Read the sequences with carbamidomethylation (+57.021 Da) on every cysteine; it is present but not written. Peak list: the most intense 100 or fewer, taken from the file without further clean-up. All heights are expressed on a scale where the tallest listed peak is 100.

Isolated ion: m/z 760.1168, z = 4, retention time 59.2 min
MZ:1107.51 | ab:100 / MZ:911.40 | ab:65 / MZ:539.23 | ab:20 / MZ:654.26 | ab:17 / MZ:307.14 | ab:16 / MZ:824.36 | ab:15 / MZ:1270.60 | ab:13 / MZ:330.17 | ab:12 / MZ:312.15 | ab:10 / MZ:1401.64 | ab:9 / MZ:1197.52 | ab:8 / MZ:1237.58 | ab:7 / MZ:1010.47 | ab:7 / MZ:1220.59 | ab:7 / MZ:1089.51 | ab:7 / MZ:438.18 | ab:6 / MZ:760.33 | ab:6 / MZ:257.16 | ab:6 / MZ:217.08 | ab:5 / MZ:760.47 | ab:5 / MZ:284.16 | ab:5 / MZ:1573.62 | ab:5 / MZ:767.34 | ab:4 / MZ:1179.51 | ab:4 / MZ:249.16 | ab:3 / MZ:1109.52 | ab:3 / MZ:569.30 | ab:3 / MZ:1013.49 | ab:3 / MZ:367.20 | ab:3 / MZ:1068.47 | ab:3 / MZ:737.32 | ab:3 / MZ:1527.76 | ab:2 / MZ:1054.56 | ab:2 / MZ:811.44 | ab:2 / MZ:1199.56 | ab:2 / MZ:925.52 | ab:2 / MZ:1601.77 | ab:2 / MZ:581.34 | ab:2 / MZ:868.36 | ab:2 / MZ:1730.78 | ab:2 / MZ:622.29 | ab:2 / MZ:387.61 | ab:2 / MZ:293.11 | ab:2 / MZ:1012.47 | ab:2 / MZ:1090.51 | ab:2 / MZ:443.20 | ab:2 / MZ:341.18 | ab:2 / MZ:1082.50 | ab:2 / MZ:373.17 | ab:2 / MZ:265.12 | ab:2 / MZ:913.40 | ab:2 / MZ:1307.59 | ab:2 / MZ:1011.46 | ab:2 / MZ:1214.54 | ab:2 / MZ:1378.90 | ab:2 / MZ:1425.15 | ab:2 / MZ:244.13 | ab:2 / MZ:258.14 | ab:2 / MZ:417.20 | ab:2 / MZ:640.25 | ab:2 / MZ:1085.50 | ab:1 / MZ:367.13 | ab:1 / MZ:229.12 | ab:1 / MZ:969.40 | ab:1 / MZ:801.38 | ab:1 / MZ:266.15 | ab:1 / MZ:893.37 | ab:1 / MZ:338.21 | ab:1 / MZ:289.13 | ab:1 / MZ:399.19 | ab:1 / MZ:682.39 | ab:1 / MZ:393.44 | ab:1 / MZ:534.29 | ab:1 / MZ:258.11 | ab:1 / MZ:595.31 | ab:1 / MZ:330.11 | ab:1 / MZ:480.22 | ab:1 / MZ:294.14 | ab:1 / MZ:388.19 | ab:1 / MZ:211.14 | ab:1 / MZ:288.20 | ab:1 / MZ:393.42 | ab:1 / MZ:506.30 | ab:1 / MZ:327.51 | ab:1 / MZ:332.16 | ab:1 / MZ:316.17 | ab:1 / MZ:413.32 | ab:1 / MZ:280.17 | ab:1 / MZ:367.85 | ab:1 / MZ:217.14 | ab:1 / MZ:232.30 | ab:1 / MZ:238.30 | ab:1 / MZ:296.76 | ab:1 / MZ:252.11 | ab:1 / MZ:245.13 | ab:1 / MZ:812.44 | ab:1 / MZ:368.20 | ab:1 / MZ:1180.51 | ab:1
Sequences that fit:
- TVESLMAADHNLDKEYLPVSGIDTMCK (prob. 90%)
Chemical formula: C129H209N33O45S3 | Monoisotopic mass: 3036.4242 Da | Precursor mass error: +4.6 ppm | Bonds covered: 12 of 26 | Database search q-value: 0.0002 | Species: Schistosoma mansoni | Measured neutral mass: 3036.438 Da
Fragment ions:
1107.51,y10
911.40,y8
539.23,y4
654.26,y5
307.14,y2
824.36,y7
330.17,b3
312.15,b3-H2O
1010.47,y9
1220.59,y11
1089.51,y10-H2O
438.18,y3
217.08,int. ES
284.16,int. PVS
767.34,y6
1109.52,y19-NH3++
569.30,int. PVSGID
293.11,int. EY
1090.51,y10-H2O isotope
341.18,int. PVSG
373.17,int. DKE
265.12,int. EY-CO
244.13,int. DK
258.14,int. KE
417.20,b4
367.13,int. DHN
229.12,int. VE
266.15,int. PVS-H2O
289.13,y2-H2O
399.19,b4-H2O
534.29,int. KEYL
258.11,int. AAD
480.22,int. DHNL
211.14,int. LP
332.16,int. SLM
316.17,int. LMA
217.14,int. LM-CO
252.11,int. HN
245.13,int. LM

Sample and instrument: Sample origin: Schistosoma mansoni. Experimental condition: material: esophageal fragment; time: adult, 45 days after mouse infection. Protease used: trypsin.